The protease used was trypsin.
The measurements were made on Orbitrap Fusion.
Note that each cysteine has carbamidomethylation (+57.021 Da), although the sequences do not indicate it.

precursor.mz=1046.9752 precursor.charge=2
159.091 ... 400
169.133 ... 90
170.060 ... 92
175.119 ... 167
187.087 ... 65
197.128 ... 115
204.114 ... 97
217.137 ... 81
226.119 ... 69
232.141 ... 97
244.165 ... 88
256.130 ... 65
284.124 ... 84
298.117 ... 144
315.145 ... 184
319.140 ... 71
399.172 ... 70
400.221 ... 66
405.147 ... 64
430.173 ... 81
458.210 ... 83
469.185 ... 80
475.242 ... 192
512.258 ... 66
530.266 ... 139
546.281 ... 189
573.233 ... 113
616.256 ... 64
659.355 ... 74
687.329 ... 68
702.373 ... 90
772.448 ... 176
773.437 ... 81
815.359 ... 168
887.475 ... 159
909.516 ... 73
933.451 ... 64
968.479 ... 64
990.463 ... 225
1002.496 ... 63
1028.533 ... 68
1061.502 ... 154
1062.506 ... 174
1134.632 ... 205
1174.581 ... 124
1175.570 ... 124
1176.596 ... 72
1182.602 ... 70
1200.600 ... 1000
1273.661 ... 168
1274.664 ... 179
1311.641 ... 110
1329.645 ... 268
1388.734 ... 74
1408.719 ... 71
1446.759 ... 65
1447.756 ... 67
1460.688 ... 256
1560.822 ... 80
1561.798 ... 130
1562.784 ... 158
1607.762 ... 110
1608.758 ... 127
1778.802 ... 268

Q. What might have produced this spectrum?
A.
* WQGNFMEPTDDLLAGWGR [0.90]

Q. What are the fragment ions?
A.
m/z 175.119: y1
m/z 232.141: y2
m/z 475.242: y4
m/z 546.281: y5
m/z 659.355: y6
m/z 772.448: y7
m/z 887.475: y8
m/z 1002.496: y9
m/z 1200.600: y11
m/z 1329.645: y12
m/z 1460.688: y13
m/z 1607.762: y14
m/z 1778.802: y16
m/z 315.145: b2
m/z 458.210: y4-NH3
m/z 1182.602: y11-H2O
m/z 1311.641: y12-H2O
m/z 298.117: b2-NH3
m/z 469.185: b4-NH3
m/z 616.256: b5-NH3
m/z 319.140: internal GNF
m/z 159.091: imm. W
m/z 1608.758: y14 iso1
Likely co-fragmented peptide: SVSMADLIVLAGCAGVEQAAK [z=2] - y9 933.451, y10 990.463, y11 1061.502, y13 1273.661